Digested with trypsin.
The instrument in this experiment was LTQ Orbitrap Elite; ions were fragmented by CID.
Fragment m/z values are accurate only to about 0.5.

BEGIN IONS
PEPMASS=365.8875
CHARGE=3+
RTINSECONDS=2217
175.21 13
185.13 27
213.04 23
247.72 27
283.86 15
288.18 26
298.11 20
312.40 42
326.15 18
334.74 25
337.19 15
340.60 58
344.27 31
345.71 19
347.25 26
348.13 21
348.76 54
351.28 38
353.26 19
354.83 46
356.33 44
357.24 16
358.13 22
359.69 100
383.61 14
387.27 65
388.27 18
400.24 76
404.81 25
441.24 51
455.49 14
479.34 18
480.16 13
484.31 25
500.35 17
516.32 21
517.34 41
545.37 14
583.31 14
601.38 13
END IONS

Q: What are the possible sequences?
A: KGIHFIPQR (99%)

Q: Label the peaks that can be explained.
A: y1+ (175.21), b6++ (348.76), y3+ (400.24), y8++ (484.31), b5+ (583.31)

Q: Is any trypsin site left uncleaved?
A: Count: 1. Location: after K1.

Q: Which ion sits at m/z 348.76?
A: The signal at m/z 348.76 is annotated b6++: the first 6 residues (KGIHFI), charge 2+.

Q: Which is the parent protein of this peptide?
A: Sulfide-quinone reductase (BAE27_14210, A0A1E7YUC4), residues 69 to 77.